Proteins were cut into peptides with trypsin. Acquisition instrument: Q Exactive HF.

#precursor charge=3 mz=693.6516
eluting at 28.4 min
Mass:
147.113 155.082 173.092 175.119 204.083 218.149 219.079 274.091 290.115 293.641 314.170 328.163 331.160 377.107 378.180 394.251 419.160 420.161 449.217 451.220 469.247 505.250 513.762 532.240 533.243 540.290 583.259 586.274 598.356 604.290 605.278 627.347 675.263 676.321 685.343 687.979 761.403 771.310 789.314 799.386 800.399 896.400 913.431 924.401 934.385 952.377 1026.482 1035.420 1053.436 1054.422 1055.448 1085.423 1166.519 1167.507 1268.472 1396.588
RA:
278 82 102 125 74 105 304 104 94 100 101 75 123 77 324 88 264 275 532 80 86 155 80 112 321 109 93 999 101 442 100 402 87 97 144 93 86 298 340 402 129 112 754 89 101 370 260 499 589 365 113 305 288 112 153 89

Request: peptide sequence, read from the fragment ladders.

Precursor record: m/z 693.6516 | charge 3+ | neutral mass 2077.933 Da.

y ladder, read from the C-terminal end, beginning with water plus a proton (19.018):
y1 147.113: +128.095 = K
y2 218.149: +71.036 = A
y3 378.180: +160.031 = C(+57.02)
y4 449.217: +71.037 = A
y5 586.274: +137.057 = H
y6 685.343: +99.069 = V
y7 799.386: +114.043 = N
y8 913.431: +114.045 = N
Spacing between the final y ion and MH+: 1165.51 = residues left unassigned

b series from the N-terminal end, starting value H+ (1.007):
b? 789.314: +788.307 = residues left unassigned
b? 952.377: +163.063 = Y
b? 1053.436: +101.059 = T
b? 1166.519: +113.083 = L/I

Result: [gap 788.307]YTLNNVHAC(+57.02)AK, incomplete where a mass is shown. Read L as L or I.

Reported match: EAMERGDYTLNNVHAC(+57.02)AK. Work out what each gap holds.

- EAMERGD: calculated 788.312, observed 788.307
The whole peptide comes to 2077.931 Da, against 2077.933 measured.

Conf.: confident, 99%
Marked peaks: 147.113 y1, 173.092 a2, 218.149 y2, 293.641 y5(2+), 328.163 NNV internal, 378.180 y3, 449.217 y4, 505.250 y9-17(2+), 513.762 y9(2+), 586.274 y5, 685.343 y6, 687.979 prec-17(3+), 771.310 b7-18, 789.314 b7, 799.386 y7, 896.400 y8-17, 913.431 y8, 952.377 b8, 1035.420 b9-18, 1053.436 b9, 1166.519 b10